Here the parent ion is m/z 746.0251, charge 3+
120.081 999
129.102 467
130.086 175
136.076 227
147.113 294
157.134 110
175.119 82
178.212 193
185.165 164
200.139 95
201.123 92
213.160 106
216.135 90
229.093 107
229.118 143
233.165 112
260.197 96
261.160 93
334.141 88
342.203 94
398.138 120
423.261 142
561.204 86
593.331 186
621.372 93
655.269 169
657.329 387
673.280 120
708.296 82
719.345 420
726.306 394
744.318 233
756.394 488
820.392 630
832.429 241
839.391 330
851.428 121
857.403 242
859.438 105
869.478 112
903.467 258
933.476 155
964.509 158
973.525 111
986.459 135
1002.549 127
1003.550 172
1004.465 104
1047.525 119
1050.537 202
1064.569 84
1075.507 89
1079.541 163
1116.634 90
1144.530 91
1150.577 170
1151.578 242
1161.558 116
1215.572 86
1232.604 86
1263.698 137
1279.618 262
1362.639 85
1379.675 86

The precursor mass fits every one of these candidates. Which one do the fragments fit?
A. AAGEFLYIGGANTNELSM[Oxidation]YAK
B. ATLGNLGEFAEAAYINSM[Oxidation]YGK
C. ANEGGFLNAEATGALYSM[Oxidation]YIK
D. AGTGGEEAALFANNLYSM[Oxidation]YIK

D, i.e. AGTGGEEAALFANNLYSM[Oxidation]YIK. How many b and y ions match? 5 for A, 3 for B, 7 for C and 15 for D.

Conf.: 0.99
Peak annotations: 120.081 is imm(F), 820.392 is y6+, 756.394 is y6-CH4SO+, 129.102 is y1-H2O+, 726.306 is b9-H2O+, 657.329 is y5+, 839.391 is b10-H2O+, 147.113 is y1+, 857.403 is b10+, 744.318 is b9+, 136.076 is imm(Y), 593.331 is y5-CH4SO+, 130.086 is y1-NH3+, 655.269 is b8-H2O+, 933.476 is y7+, 423.261 is y3+, 986.459 is b11-H2O+, 398.138 is internal YSM[Oxidation], 673.280 is b8+, 1047.525 is y8+, 1161.558 is y9+, 233.165 is internal LF-CO, 869.478 is y7-CH4SO+, 229.093 is internal NN, 1004.465 is b11+, 260.197 is y2+, 261.160 is internal LF, 1144.530 is y9-NH3+, 1075.507 is b12+, 1215.572 is y10-NH3+, 1379.675 is y11+, 1232.604 is y10+, 561.204 is internal YSM[Oxidation]Y, 1362.639 is y11-NH3+